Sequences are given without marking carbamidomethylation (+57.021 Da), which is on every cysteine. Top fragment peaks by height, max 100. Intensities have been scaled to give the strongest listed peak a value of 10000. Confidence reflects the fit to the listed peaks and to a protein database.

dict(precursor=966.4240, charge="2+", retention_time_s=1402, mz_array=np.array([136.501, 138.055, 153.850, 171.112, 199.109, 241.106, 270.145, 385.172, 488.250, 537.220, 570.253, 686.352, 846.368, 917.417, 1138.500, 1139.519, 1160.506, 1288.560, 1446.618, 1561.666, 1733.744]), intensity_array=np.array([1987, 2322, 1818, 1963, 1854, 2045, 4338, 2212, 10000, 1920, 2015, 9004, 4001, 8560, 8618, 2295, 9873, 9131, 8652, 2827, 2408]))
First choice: TPATDGTGAGADACPTPESR
Confidence: very strong, 99%
PTMs: only the fixed ones
Chemical formula: C76H122N24O33S
Theoretical neutral mass: 1930.8327 Da
Intensity explained: 76%
Bonds covered: 10 of 19
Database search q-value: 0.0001
Residues the ladder does not order: T1-P2, G6-T7, G8-A9, G10-D12, P15-T16, P17-R20
Annotation:
488.250	y4
1160.506	y11
1288.560	y13
686.352	y6
1446.618	y15
917.417	y8
270.145	b3
846.368	y7
1561.666	y16
1733.744	y18
385.172	int PATD
171.112	a2
199.109	b2

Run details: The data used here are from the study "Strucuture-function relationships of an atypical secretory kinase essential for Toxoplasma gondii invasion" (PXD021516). This sample is of Toxoplasma gondii GT1 origin. Proteins were subjected to digestion with trypsin. Which instrument? Q Exactive Plus.